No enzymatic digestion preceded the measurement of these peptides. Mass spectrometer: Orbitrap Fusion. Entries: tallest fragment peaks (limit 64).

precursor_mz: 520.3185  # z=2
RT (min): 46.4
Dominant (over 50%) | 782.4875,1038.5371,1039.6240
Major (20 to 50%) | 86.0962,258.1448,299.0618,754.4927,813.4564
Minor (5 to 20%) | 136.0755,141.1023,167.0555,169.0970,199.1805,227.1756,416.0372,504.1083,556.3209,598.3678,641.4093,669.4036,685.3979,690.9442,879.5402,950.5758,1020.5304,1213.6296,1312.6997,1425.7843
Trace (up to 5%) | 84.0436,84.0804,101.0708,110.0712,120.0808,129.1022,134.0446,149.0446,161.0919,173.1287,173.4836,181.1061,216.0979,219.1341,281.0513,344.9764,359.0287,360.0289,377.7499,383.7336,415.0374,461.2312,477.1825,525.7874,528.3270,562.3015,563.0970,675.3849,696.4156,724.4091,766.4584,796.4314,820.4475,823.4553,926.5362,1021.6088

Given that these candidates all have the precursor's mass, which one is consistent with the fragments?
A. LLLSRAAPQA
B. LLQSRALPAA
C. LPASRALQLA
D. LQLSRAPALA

Answer: B

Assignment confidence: 0.99
Peak annotations: {"84.0436": "immonium Q-NH3", "86.0962": "immonium L/I", "101.0708": "immonium Q", "141.1023": "internal PA-CO", "161.0919": "y2", "169.0970": "internal PA", "199.1805": "a2", "216.0979": "internal QS", "227.1756": "b2", "258.1448": "y3", "598.3678": "b5", "641.4093": "a6", "669.4036": "b6", "685.3979": "y7", "754.4927": "a7", "782.4875": "b7", "796.4314": "y8-NH3", "813.4564": "y8", "879.5402": "b8", "926.5362": "y9", "950.5758": "b9", "1039.6240": "precursor"}